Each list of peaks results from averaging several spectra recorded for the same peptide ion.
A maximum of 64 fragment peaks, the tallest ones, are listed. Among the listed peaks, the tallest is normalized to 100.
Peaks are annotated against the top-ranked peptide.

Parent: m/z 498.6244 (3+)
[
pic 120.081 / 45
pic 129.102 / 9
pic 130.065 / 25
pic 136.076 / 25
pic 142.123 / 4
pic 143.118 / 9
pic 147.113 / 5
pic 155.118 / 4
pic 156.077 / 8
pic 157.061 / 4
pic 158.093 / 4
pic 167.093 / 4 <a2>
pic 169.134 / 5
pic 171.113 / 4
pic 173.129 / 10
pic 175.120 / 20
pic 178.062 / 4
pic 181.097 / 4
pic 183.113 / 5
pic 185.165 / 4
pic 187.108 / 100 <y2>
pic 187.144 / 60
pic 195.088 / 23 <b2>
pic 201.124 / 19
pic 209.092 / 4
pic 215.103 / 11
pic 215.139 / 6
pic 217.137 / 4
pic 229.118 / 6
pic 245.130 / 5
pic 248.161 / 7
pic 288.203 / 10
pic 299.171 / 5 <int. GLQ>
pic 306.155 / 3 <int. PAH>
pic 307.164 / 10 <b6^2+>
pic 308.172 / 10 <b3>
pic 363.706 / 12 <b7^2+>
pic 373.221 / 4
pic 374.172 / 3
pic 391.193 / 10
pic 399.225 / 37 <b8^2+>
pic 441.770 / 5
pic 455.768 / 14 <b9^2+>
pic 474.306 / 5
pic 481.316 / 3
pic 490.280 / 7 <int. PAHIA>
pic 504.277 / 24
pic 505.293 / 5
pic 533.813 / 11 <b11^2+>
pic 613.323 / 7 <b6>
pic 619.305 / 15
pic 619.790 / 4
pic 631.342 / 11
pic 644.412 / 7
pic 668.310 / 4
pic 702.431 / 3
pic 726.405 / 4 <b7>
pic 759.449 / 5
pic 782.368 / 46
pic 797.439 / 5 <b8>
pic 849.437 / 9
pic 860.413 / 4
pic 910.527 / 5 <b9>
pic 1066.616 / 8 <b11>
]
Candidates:
1) GHLPAHIALVGLQPA (confident)
Mods: none; Molecular formula: C69H112N20O17; Calculated mass: 1492.8514 Da; Bonds covered: 8 of 14; Protein match: Hydrogenase 1 maturation protease (hyaD, P19930); Residues whose order the peaks leave open: G1-H2, P4-H6, V10-G11, L12-Q13, P14-A15

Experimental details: Species of origin: Escherichia coli. The method of fragmentation was HCD.